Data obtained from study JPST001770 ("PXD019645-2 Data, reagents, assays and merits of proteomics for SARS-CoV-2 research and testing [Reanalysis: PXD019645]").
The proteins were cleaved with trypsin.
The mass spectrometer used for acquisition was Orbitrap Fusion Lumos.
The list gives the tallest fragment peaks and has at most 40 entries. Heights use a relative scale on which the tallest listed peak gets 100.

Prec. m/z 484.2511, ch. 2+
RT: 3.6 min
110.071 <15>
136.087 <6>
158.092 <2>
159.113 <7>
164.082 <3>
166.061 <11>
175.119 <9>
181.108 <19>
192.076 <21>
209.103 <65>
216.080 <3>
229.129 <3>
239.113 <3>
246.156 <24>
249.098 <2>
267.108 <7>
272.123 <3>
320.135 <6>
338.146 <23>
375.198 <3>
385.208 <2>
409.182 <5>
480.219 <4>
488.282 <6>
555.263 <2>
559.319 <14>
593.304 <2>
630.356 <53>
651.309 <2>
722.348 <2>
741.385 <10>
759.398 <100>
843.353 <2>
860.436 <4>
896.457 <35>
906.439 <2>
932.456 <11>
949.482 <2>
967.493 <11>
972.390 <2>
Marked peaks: y1 +R 175.119; y2 +A 246.156; y3 +E 375.198; y4 +L 488.282; y5 +A 559.319; y6 +A 630.356; y7 +E 759.398; y8 +H 896.457; b2 +AH 209.103; b3 +E 338.146; b4 +A 409.182; b5 +A 480.219; b6 +L 593.304; b7 +E 722.348; y1-NH3 158.092; y2-NH3 229.129; y7-H2O 741.385; b3-H2O 320.135; a2 181.108; p 967.493; internal-HE-CO 239.113; internal-HE-H2O 249.098; internal-HE 267.108; internal-EAA 272.123; internal-EAAL 385.208; imm. H 110.071
Possible sequences: {"AHEAALEAR": "99%"}
Mods: none; Explained intensity: 85%; Backbone bonds with an ion: 8 of 8; Neutral mass: 966.488 Da; Residues the ladder does not order: none